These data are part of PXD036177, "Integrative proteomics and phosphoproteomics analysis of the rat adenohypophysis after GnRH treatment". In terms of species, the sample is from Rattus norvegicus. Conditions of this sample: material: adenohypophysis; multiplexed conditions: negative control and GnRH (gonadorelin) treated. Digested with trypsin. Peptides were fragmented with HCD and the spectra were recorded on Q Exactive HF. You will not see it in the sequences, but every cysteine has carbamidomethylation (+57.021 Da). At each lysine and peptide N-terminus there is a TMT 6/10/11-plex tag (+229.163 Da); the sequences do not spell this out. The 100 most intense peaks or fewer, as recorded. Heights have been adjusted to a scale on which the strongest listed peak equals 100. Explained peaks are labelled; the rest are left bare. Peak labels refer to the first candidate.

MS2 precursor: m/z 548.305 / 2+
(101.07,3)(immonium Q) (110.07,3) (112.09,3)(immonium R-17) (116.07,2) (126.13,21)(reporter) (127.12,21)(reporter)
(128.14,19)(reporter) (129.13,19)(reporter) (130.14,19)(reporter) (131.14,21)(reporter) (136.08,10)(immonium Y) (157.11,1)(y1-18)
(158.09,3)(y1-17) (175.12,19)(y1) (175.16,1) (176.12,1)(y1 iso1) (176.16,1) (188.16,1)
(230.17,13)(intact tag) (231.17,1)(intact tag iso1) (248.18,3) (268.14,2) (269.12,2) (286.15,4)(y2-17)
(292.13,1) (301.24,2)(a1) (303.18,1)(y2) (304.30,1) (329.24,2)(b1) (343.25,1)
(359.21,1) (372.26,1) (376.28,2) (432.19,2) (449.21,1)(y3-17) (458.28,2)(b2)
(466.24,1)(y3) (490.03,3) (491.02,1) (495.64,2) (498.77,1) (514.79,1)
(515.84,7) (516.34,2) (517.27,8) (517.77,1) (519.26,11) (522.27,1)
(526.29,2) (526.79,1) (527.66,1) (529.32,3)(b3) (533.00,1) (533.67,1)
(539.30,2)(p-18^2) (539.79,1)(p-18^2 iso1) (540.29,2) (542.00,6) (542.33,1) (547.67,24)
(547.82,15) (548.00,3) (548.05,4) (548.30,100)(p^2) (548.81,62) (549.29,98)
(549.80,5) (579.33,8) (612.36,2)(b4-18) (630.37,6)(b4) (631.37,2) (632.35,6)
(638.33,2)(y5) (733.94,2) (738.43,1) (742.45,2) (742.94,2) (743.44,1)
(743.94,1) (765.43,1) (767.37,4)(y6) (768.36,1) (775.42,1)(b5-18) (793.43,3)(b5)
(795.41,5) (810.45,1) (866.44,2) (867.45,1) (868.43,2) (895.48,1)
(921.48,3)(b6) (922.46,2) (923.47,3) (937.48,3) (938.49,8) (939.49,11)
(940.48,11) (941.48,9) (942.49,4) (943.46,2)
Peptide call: VEATYQR
Confidence: 0.99
Could also be: none close
Modifications: only the fixed ones; Formula: C45[13C]4H79N12[15N]O15; Intensity explained: 45%; Bond coverage: 6 of 6; Protein match: UMP-CMP kinase 2, mitochondrial (Cmpk2, D3ZC63); Position in protein: 410-416; Precursor neutral mass: 1094.595 Da; Stretches of unproven order: none